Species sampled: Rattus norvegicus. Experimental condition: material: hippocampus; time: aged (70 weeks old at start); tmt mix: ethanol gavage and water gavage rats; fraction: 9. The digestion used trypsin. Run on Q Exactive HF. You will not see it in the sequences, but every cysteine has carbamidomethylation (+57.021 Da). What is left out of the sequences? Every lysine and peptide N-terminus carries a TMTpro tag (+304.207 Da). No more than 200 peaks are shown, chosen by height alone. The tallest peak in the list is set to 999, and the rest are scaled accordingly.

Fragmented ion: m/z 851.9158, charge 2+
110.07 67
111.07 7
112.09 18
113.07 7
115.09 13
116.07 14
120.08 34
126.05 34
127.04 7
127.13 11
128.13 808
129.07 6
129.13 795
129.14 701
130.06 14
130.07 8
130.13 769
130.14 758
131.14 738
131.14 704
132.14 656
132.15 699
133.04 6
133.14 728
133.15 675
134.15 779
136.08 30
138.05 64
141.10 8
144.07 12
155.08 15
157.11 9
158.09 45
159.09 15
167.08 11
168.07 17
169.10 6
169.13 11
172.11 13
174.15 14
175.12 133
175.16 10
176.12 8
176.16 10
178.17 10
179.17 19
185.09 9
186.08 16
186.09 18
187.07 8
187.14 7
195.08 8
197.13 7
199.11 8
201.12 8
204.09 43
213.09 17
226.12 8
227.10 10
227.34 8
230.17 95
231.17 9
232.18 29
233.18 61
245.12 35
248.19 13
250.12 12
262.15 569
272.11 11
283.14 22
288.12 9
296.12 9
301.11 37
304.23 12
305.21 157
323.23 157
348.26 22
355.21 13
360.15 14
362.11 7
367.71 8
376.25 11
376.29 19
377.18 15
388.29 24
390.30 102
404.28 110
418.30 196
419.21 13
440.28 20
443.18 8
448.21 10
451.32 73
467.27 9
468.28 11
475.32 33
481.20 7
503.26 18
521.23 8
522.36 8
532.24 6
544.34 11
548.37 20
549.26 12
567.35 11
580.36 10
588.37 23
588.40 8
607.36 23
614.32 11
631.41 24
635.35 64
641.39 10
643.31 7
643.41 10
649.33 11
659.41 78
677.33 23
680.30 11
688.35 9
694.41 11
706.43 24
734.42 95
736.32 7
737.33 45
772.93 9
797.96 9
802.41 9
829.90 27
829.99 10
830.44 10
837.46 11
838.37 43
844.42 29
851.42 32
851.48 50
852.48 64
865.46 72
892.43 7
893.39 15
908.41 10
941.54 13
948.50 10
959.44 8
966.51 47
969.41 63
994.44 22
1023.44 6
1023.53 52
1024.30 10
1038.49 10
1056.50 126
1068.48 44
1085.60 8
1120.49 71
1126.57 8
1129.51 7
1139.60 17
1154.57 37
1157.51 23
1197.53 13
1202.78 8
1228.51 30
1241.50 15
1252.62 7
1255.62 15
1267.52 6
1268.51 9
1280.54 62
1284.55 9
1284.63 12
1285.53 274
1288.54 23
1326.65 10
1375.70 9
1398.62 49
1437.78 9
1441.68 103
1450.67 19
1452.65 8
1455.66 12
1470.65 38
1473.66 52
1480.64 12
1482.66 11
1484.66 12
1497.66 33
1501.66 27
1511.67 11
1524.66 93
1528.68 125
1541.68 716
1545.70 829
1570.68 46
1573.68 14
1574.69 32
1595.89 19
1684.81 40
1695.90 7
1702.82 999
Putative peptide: IGCVMTGMTADSR
Match probability: 99%
Modifications: only the fixed ones | Theoretical neutral mass: 1701.8173 Da | Precursor mass error: -0.1 ppm | Share of listed intensity explained: 72% | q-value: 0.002 | Protein match: Proteasome subunit alpha type-6 (Psma6, P60901) | Protein positions: 76-88 | Taxon: Rattus norvegicus | Observed mass: 1701.817 Da | Cleavage: one end was not made by the enzyme
Interpreted peaks: 1702.82 -> prec+, 128.13 -> reporter ion, 129.13 -> reporter ion, 134.15 -> reporter ion, 130.13 -> reporter ion, 130.14 -> reporter ion, 131.14 -> reporter ion, 133.14 -> reporter ion, 131.14 -> reporter ion, 129.14 -> reporter ion, 132.15 -> reporter ion, 133.15 -> reporter ion, 132.14 -> reporter ion, 262.15 -> y2+, 1285.53 -> y12+, 418.30 -> b1+, 305.21 -> whole tag, 175.12 -> y1+, 1441.68 -> b11+, 390.30 -> a1+, 734.42 -> b4+, 865.46 -> b5+, 635.35 -> b3+, 969.41 -> y9+, 1023.53 -> b7+, 966.51 -> b6+, 158.09 -> y1-NH3+, 737.33 -> y7+, 1068.48 -> y10+, 838.37 -> y8+, 1154.57 -> b8+, 245.12 -> y2-NH3+, 475.32 -> b2+, 1228.51 -> y11+, 706.43 -> a4+, 607.36 -> a3+, 112.09 -> immonium R-NH3, 1255.62 -> b9+, 377.18 -> y3+, 360.15 -> y3-NH3+, 549.26 -> y5+, 837.46 -> a5+, 680.30 -> y6+, 127.13 -> reporter ion, 1326.65 -> b10+, 948.50 -> b6-H2O+, 448.21 -> y4+, 1268.51 -> y12-NH3+, 288.12 -> int. TAD, 157.11 -> y1-H2O+, 176.12 -> y1+ isotope, 1126.57 -> a8+, 133.04 -> immonium C(cam), 532.24 -> y5-NH3+, 1267.52 -> y12-H2O+